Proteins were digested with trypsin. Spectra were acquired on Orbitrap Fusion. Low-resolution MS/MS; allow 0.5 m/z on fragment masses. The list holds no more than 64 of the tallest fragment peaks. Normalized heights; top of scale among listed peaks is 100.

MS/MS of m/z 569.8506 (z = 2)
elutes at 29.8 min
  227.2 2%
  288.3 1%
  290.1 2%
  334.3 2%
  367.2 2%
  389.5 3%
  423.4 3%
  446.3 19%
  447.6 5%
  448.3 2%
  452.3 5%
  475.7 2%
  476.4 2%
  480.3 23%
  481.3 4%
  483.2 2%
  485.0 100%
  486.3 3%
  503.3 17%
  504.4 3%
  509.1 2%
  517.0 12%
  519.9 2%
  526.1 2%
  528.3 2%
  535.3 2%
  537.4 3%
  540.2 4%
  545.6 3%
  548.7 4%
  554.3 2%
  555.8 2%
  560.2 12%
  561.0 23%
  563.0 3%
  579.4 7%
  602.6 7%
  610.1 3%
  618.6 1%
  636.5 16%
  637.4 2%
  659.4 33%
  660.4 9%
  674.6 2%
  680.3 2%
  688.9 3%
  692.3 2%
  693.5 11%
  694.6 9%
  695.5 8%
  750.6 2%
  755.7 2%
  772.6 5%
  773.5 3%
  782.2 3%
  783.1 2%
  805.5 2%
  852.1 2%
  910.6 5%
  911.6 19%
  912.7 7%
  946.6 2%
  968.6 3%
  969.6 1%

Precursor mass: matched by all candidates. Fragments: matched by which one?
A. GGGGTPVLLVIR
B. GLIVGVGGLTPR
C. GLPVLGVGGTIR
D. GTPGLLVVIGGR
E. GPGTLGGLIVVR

C
b and y ions matched in the spectrum: 3 for A, 3 for B, 15 for C, 0 for D and 3 for E.

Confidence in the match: 99%
Identified fragments:
446.3 → y4
452.3 → a5
480.3 → b5
481.3 → b5+i
485.0 → y10^2
486.3 → y5-NH3
503.3 → y5
504.4 → y5+i
537.4 → b6
561.0 → prec-H2O^2
602.6 → y6
636.5 → b7
637.4 → b7+i
659.4 → y7
660.4 → y7+i
693.5 → b8
772.6 → y8
773.5 → y8+i
946.6 → b11-H2O
968.6 → y10
969.6 → y10+i